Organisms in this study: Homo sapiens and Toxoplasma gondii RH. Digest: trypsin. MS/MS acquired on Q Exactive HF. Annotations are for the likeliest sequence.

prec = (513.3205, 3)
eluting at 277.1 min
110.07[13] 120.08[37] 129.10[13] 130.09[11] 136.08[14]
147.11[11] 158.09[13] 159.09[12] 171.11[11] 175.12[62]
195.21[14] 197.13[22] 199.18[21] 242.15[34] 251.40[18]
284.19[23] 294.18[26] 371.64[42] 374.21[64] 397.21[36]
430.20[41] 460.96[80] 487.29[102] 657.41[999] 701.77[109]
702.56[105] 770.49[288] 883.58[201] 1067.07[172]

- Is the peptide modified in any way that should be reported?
  Negative.

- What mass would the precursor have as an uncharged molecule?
  That works out to 1536.940 Da: (m/z − 1.00728) × 3.

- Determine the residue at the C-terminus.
  It is arginine (R).

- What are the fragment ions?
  {"175.12": "y1", "374.21": "y3", "487.29": "y4", "657.41": "y6", "770.49": "y7", "883.58": "y8", "242.15": "b2", "158.09": "y1-NH3", "397.21": "b4-NH3", "171.11": "IG internal"}

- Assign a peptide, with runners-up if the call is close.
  {"LQATLQLIGLLAQR": "high, 99%"}